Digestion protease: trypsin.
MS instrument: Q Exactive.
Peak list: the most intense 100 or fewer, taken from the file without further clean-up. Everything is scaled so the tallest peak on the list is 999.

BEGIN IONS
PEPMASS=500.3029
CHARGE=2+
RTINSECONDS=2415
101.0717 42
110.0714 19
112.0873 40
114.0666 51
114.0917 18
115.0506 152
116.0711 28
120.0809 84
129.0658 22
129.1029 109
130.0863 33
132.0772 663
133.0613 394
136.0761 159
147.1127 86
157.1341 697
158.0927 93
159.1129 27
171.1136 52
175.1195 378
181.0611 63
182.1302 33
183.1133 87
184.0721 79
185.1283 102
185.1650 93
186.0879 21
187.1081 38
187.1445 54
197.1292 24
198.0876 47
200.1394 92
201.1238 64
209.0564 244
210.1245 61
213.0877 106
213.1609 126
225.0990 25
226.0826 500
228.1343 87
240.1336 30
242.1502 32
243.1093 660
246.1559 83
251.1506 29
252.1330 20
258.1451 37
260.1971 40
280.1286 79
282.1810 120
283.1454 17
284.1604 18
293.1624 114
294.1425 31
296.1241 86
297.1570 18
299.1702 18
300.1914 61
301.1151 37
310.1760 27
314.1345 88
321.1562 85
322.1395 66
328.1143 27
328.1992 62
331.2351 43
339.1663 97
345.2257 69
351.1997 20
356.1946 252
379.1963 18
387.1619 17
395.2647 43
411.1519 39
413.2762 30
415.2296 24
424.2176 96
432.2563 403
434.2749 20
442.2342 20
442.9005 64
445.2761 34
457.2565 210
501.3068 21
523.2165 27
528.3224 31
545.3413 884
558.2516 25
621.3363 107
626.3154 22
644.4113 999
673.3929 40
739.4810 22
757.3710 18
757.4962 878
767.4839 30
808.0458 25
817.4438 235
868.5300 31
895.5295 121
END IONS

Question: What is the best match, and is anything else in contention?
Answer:
1. NQLVLSVAR [secure, 99%]

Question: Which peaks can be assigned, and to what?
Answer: Q immonium at 101.0717 | R-17 immonium at 112.0873 | y1-17 at 158.0927 | int(SV-28) at 159.1129 | int(VA) at 171.1136 | y1 at 175.1195 | int(LS-18) at 183.1133 | int(LV-28) at 185.1650 | int(SV) at 187.1081 | int(LS) at 201.1238 | int(LV) at 213.1609 | b2-18 at 225.0990 | b2-17 at 226.0826 | int(SVA-18) at 240.1336 | b2 at 243.1093 | y2 at 246.1559 | int(SVA) at 258.1451 | int(VLS-18) at 282.1810 | int(VLS) at 300.1914 | a3 at 328.1992 | b3-17 at 339.1663 | y3 at 345.2257 | b3 at 356.1946 | int(LVLS) at 413.2762 | y4-17 at 415.2296 | y4 at 432.2563 | y8-18^2+ at 434.2749 | y5 at 545.3413 | y6 at 644.4113 | y7-18 at 739.4810 | y7 at 757.4962 | y8-17 at 868.5300
Probable co-eluting peptide: AIGSLDNALK, 2+, precursor 501.29. Ions: y1 at 147.1127 | b2 at 185.1283 | b3 at 242.1502 | y2 at 260.1971 | y3 at 331.2351 | y4 at 445.2761 | y6 at 673.3929 | y8 at 817.4438